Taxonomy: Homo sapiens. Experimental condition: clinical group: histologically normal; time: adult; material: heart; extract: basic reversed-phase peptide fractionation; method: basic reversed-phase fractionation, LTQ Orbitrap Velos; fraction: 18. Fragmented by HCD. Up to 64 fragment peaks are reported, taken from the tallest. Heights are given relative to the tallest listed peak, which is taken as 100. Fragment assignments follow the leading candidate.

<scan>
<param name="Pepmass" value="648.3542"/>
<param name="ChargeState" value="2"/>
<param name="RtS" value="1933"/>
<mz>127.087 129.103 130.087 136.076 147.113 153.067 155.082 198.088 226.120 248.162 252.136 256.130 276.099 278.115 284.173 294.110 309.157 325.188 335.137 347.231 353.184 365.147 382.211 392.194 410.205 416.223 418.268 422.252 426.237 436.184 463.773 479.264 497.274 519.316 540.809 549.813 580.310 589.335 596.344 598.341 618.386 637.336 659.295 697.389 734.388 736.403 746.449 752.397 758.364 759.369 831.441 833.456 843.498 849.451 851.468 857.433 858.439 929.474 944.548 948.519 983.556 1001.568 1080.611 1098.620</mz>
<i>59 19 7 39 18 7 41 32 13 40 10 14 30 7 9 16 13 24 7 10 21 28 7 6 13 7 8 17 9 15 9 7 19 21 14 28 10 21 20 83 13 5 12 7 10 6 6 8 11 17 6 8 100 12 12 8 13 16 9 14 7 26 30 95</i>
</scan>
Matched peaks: y8 843.498; y11 1098.620; y12^2 598.341; int. PG-CO 127.087; int. PG 155.082; y2 248.162; b2 198.088; y11-H2O 1080.611; y11^2 549.813; y10 1001.568; int. PQV 325.188; y5 519.316; int. PPGT 353.184; y12-H2O^2 589.335; int. PQVTAV 596.344; y1-H2O 129.103; int. PQVTA 497.274; y1 147.113; y8^2 422.252; y11-H2O^2 540.809; int. PGT 256.130; int. PQ 226.120; y6 618.386; int. PPG 252.136; int. PGTPQV 580.310; y3 347.231; y9 944.548; y9-H2O^2 463.773; int. TPQV 426.237; y4 418.268; y10-H2O 983.556; y1-NH3 130.087; y7 746.449
Proposed sequence: (+43.01)-GPPGTPQVTAVTK
Assignment confidence: 0.99
Modified residues: carbamylation on the N-terminus
Molecular formula: C56H94N16O19
Theoretical neutral mass: 1294.6881 Da
Mass error: +4.4 ppm
Backbone bonds with an ion: 12 of 12
Protein match: Titin (TTN, Q8WZ42)
Location: 22187-22199